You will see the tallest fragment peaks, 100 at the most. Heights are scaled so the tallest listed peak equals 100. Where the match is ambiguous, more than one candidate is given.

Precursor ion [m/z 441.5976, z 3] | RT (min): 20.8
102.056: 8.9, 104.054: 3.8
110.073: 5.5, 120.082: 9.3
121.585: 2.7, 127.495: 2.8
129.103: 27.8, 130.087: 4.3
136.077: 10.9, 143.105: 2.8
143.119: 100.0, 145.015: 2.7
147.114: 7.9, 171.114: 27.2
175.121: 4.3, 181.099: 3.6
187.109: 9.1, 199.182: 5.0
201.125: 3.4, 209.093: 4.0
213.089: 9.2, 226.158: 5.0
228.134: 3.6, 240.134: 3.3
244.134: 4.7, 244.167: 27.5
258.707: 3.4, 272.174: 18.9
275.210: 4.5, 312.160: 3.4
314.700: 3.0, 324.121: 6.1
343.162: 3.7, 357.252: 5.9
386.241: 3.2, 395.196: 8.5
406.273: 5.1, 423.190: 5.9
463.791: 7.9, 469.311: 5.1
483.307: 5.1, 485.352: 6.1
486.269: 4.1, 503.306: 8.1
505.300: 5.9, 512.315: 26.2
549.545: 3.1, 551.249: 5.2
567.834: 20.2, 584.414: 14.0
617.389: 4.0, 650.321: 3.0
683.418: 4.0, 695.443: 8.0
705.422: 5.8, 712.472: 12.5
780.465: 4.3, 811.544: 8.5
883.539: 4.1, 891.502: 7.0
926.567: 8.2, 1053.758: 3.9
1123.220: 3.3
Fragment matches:
147.114  y1
244.167  y2
357.252  y3
485.352  y4
584.414  y5
712.472  y6
811.544  y7
406.273  y7++
926.567  y8
463.791  y8++
512.315  y9++
171.114  b2
129.103  y1-H2O
130.087  y1-NH3
226.158  y2-H2O
695.443  y6-NH3
503.306  y9-H2O++
567.834  y10-H2O++
143.119  a2
213.089  PD internal
228.134  VQ internal
312.160  PDV internal
343.162  DVQ internal
102.056  immonium E
Sequence: GIEPDVQVKLPK (secure, 99%)
Elemental formula: C60H103N15O18; Theoretical neutral mass: 1321.7606 Da; Explained intensity: 64%; Bond coverage: 10 of 11; Protein match: C-terminal-processing peptidase S41A (DEACI_0327, A0A8S0X320); Residues: 353-364; Protein's organism: Acididesulfobacillus acetoxydans; Stretches of unproven order: G1-I2

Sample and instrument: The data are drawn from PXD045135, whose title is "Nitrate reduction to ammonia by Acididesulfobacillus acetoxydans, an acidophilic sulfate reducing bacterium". The material is from Acididesulfobacillus acetoxydans. Sample conditions: strain: DSM 29876; material: cells; medium: anoxic basal medium with glycerol and yeast extract; time: mid-exponential phase; treatment: sulfate as electron acceptor (20 mM sulfate). Digestion was done with trypsin. Run on Orbitrap Exploris 480, fragmented with HCD.